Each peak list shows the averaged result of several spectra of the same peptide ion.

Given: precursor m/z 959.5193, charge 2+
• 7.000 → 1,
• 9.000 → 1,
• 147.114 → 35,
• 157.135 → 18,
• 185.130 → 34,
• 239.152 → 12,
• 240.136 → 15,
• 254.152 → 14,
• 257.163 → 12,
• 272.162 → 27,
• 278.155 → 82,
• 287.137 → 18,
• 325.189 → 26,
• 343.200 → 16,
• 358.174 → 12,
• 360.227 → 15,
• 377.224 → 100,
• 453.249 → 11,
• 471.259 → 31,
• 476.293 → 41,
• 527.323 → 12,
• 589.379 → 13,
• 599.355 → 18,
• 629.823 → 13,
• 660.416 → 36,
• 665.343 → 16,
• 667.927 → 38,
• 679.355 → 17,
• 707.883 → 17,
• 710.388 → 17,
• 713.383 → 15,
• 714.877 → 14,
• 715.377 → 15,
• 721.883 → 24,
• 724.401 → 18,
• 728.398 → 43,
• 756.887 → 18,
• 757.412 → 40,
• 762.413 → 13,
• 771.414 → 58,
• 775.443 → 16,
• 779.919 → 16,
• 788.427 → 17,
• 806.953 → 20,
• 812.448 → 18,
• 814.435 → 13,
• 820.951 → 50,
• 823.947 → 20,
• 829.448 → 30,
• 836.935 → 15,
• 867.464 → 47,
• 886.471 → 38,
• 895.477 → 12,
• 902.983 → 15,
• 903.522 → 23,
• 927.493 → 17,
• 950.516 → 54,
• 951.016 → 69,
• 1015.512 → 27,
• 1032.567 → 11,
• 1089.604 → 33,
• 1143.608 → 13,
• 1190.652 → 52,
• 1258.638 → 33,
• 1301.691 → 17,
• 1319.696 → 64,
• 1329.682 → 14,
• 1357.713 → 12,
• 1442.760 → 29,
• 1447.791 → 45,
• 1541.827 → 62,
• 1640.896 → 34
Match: LASAQKETGEKDALVVMK (prob. 99%)
PTMs: none
Monoisotopic mass: 1917.0241 Da
Matched intensity: 81%
Source protein: Acetyl-coenzyme A carboxylase carboxyl transferase subunit beta (accD, P0A9Q5)
Position in protein: 95-112
Taxon: Escherichia coli
Peaks accounted for:
- 147.114: y1 +K
- 278.155: y2 +M
- 377.224: y3 +V
- 476.293: y4 +V
- 589.379: y5 +L
- 660.416: y6 +A
- 775.443: y7 +D
- 1089.604: y10 +GEK
- 1190.652: y11 +T
- 1319.696: y12 +E
- 1447.791: y13 +K
- 724.401: y13++
- 788.427: y14++ +Q
- 823.947: y15++ +A
- 867.464: y16++ +S
- 902.983: y17++ +A
- 185.130: b2 +LA
- 272.162: b3 +S
- 343.200: b4 +A
- 471.259: b5 +Q
- 599.355: b6 +K
- 728.398: b7 +E
- 829.448: b8 +T
- 886.471: b9 +G
- 1015.512: b10 +E
- 1143.608: b11 +K
- 1258.638: b12 +D
- 629.823: b12++
- 1329.682: b13 +A
- 665.343: b13++
- 1442.760: b14 +L
- 721.883: b14++
- 1541.827: b15 +V
- 771.414: b15++
- 1640.896: b16 +V
- 820.951: b16++
- 1301.691: y12-H2O
- 779.919: y14-NH3++
- 254.152: b3-H2O
- 325.189: b4-H2O
- 453.249: b5-H2O
- 710.388: b7-H2O
- 762.413: b15-H2O++
- 157.135: a2
- 950.516: prec-H2O++
- 951.016: prec-NH3++
- 257.163: int QK
- 287.137: int SAQ
- 358.174: int ASAQ

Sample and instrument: Species sampled: Escherichia coli. Fragmentation used: HCD.